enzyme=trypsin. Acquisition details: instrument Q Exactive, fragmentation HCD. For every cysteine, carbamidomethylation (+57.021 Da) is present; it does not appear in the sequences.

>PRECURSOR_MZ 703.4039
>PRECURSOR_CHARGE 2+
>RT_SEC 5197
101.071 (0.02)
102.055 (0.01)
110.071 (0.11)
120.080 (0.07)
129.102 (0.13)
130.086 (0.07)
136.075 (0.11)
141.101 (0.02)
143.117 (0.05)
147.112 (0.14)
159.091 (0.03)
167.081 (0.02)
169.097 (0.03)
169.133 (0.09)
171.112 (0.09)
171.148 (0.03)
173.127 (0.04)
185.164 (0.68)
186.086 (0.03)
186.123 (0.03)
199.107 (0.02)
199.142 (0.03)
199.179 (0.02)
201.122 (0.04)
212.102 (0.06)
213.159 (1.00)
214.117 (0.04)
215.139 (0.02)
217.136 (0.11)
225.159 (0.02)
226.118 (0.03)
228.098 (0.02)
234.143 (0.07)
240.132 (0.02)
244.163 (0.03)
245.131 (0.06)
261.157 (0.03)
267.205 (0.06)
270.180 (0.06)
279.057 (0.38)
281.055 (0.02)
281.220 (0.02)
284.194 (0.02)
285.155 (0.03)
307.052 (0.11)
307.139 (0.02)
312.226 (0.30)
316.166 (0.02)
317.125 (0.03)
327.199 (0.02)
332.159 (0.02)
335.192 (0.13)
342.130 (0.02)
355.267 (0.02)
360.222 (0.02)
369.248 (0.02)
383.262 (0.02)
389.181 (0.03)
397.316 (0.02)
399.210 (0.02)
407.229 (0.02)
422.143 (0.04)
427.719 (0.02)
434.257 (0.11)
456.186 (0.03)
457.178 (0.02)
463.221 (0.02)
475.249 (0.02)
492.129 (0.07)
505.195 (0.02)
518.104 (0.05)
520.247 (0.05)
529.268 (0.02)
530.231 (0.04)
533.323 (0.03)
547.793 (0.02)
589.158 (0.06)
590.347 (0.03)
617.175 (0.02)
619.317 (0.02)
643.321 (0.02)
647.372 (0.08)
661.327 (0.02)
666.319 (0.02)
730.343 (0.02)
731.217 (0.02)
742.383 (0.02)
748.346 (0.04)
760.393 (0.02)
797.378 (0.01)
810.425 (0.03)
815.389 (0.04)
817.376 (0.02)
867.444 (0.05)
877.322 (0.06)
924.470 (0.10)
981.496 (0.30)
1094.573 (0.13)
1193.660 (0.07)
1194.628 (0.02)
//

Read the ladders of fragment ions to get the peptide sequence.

The precursor ion (m/z 703.4039, charge 2+) has a neutral mass of 1404.793 Da.

Series: y; read from: C-terminus; start: water plus a proton (19.018):
y1 147.112: +128.094 = K
y2 234.143: +87.031 = S
y3 335.192: +101.049 = T
y4 434.257: +99.065 = V
y5 533.323: +99.066 = V
y6 590.347: +57.024 = G
y7 647.372: +57.025 = G
y8 810.425: +163.053 = Y
y9 867.444: +57.019 = G
y10 924.470: +57.026 = G
y11 981.496: +57.026 = G
y12 1094.573: +113.077 = L/I
y13 1193.660: +99.087 = V
Last y ion to MH+: 212.14 = a gap consistent with L/I + V

The b ions, taken from the N-terminus, build up from a proton (1.007):
b2 213.159: +212.152 = a gap consistent with L/I + V
b3 312.226: +99.067 = V

These steps get as far as <212.152>VLGGGYGGVVTSK, leaving the gaps open. I and L are not distinguished.

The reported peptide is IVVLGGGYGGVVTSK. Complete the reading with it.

212.152 Da is IV, whose residues add up to 212.152.
Whole peptide: calculated 1404.798 Da, measured 1404.793.

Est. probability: 99%
Annotated peaks: 147.11 = y1; 234.14 = y2; 335.19 = y3; 434.26 = y4; 533.32 = y5; 590.35 = y6; 647.37 = y7; 810.43 = y8; 867.44 = y9; 924.47 = y10; 981.50 = y11; 1094.57 = y12; 547.79 = y12^2; 1193.66 = y13; 213.16 = b2; 312.23 = b3; 129.10 = y1-H2O; 130.09 = y1-NH3; 185.16 = a2; 143.12 = int LG-CO; 171.11 = int LG; 171.15 = int VV-CO; 173.13 = int VT-CO; 199.14 = int VV; 201.12 = int VT; 214.12 = int GGV; 270.18 = int VLG; 285.16 = int LGGG; 327.20 = int VLGG; 369.25 = int VVLG; 136.08 = imm. Y